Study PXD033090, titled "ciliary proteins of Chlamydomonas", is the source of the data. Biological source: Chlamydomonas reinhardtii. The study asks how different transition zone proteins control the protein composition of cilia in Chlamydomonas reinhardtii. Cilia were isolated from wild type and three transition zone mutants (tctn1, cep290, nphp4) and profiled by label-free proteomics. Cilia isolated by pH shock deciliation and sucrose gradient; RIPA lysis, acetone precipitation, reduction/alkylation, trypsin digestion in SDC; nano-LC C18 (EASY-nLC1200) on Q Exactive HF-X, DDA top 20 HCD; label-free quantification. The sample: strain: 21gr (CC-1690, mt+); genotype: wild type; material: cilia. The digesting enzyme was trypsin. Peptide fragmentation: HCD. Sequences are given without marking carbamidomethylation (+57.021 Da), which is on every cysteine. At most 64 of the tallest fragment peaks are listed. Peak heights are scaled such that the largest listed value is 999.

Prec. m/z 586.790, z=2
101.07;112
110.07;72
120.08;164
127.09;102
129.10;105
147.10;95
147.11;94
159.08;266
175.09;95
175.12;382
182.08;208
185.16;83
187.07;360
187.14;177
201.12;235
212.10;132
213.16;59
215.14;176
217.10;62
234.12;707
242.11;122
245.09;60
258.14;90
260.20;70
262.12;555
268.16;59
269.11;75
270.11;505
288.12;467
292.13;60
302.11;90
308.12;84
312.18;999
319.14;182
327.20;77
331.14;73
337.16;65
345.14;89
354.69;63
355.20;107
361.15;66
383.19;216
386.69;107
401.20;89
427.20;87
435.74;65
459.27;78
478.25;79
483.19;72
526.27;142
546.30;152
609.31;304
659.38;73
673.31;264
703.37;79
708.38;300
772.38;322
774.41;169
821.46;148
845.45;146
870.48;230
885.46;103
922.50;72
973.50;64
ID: DATLVM(ox)VDHR
Reliability: very high, 99%
Alternatives: -
PTMs: oxidation on M6 | Molecular formula: C48H81N15O17S | Share of listed intensity explained: 53% | Bond coverage: 8 of 9 | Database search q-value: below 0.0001 | From protein: Uncharacterized protein (CHLRE_02g142126v5, A8JDK1) | Species: Chlamydomonas reinhardtii | Order not shown by the fragments: D1-A2
Matched peaks: y1+ +R 175.12, y2+ +H 312.18, y3+ +D 427.20, y4+ +V 526.27, y5+ +M(ox) 673.31, y5++ 337.16, y6+ +V 772.38, y6++ 386.69, y7+ +L 885.46, b2+ +DA 187.07, b3+ +T 288.12, b4+ +L 401.20, y5-CH4SO+ 609.31, y6-CH4SO+ 708.38, y6-CH4SO++ 354.69, y7-CH4SO+ 821.46, b3-H2O+ 270.11, b4-H2O+ 383.19, a2+ 159.08, internal LV-CO 185.16, internal TL-CO 187.14, internal LV 213.16, internal TL 215.14, internal LVM(ox)V 459.27, imm(H) 110.07